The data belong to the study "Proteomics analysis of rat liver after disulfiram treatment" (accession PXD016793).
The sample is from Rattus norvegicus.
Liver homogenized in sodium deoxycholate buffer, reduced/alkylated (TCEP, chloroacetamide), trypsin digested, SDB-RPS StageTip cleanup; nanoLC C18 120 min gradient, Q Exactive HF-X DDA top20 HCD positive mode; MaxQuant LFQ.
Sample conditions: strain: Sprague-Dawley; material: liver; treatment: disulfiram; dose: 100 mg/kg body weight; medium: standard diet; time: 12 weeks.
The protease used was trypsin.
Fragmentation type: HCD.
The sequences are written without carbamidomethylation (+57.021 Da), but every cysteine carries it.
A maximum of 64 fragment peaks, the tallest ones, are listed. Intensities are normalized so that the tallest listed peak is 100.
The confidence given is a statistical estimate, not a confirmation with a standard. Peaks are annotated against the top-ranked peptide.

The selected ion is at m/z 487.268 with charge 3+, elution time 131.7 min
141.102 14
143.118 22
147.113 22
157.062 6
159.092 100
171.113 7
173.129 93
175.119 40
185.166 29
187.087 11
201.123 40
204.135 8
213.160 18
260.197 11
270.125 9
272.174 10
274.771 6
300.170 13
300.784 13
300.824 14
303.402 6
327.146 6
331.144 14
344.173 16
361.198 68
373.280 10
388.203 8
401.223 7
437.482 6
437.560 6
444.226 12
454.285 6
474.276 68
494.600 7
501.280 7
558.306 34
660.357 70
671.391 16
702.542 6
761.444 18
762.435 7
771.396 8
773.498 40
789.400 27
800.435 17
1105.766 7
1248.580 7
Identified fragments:
175.119,y1
361.198,y2
474.276,y3
660.357,y4
789.400,y5
388.203,b3
501.280,b4
558.306,b5
671.391,b6
800.435,b7
344.173,y2-NH3
771.396,y5-H2O
143.118,IG-CO internal
171.113,IG internal
272.174,WL-CO internal
300.170,WL internal
331.144,CIG internal
444.226,CIGL internal
159.092,imm(W)
Best match: KVCIGLEWLWR
Reliability: confident
Chemical formula: C69H106N18O15S
Calculated mass: 1458.7806 Da
Intensity explained: 56%
Bond coverage: 8 of 10
Measured neutral mass: 1458.782 Da